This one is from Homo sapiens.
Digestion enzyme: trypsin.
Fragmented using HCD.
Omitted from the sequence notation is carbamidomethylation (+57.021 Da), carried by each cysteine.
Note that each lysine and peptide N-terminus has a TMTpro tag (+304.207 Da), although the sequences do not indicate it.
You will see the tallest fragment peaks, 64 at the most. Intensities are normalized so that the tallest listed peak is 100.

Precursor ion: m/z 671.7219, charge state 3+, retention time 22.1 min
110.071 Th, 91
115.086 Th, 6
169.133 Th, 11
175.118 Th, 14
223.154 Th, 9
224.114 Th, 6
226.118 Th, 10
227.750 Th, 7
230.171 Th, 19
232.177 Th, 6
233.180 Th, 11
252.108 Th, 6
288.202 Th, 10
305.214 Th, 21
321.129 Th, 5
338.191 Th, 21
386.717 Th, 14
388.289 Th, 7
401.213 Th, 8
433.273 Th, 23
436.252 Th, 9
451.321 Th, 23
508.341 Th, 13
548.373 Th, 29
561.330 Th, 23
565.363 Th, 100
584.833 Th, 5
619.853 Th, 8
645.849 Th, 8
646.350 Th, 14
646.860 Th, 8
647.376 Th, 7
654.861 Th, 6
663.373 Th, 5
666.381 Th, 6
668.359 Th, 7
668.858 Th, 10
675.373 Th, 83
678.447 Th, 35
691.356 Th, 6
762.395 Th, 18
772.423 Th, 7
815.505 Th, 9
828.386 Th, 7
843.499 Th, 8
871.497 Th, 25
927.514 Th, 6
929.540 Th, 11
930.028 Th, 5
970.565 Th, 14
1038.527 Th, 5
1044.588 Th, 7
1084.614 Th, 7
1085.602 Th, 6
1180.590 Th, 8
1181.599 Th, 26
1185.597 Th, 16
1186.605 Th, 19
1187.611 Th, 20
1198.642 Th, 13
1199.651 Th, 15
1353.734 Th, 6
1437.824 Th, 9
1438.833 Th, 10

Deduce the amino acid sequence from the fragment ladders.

The precursor is at m/z 671.7219, its charge is 3+, and its neutral mass is 2012.144 Da.

From the C-terminus, the y series, with water plus one proton (19.018) as its origin:
y1 451.321: +432.303 = K(+304.21)
y2 508.341: +57.020 = G
y3 565.363: +57.022 = G
y4 678.447: +113.084 = L/I
y5 815.505: +137.058 = H
y6 929.540: +114.035 = N
From the last y ion to the intact peptide (MH+): 1083.61 = residues left unassigned

The b-ion series, read from the N-terminus, with a start of 1.007 (one proton):
b1 433.273: +432.266 = Q with the terminal +304.21
b2 561.330: +128.057 = Q
b3 675.373: +114.043 = N
b4 772.423: +97.050 = P
b5 871.497: +99.074 = V
b6 970.565: +99.068 = V
b7 1084.614: +114.049 = N
b8 1198.642: +114.028 = N

Match = QQNPVVNNHIGGK, mass (calc.) = 2012.141 Da. The ladders do not distinguish L from I.

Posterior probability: 99%
Peak assignments: immonium H at 110.071; int(NH-CO) at 224.114; int(NH) at 252.108; cleaved tag at 305.214; b1 at 433.273; y1 at 451.321; y2 at 508.341; b2 at 561.330; y3 at 565.363; a3 at 647.376; b9++ at 668.359; b9++ isotope at 668.858; b3 at 675.373; y4 at 678.447; b4 at 772.423; y5 at 815.505; a5 at 843.499; b5 at 871.497; y6 at 929.540; b6 at 970.565; b7 at 1084.614; b8 at 1198.642; b8 isotope at 1199.651